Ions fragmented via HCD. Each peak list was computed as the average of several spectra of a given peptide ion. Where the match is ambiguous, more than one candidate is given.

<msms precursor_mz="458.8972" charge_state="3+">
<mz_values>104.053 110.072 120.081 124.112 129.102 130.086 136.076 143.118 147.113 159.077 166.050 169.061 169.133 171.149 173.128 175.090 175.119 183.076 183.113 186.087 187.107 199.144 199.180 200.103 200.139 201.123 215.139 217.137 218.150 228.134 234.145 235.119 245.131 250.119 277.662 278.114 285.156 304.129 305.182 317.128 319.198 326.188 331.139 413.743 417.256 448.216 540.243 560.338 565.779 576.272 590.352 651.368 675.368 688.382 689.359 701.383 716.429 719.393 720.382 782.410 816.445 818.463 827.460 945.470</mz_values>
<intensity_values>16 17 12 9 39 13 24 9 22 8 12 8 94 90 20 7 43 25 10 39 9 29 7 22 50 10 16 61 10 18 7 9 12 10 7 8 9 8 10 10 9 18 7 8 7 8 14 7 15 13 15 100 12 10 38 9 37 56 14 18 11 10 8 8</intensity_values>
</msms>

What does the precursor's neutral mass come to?
1373.670 Da, which is the difference m/z − 1.00728 multiplied by 3.

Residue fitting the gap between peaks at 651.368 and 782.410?
Taking the difference yields 131.042, in agreement with methionine (M), residue mass 131.040.

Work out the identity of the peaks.
175.119: y1 +R, 417.256: y3 +NK, 277.662: y4(2+) +H, 651.368: y5 +P, 326.188: y5(2+), 782.410: y6 +M, 945.470: y7 +Y, 565.779: y9(2+) +AN, 245.131: b2 +IM, 217.137: a2, 317.128: int(MAN), 104.053: imm M, 110.072: imm H, 136.076: imm Y

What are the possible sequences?
  IMANYMPHNKR | near certain

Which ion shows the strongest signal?
That peak, m/z 651.368, is y5: the last 5 residues (PHNKR), charge 1+.

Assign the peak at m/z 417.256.
The ion at m/z 417.256 is y3, corresponding to the last 3 residues (NKR), charge 1+.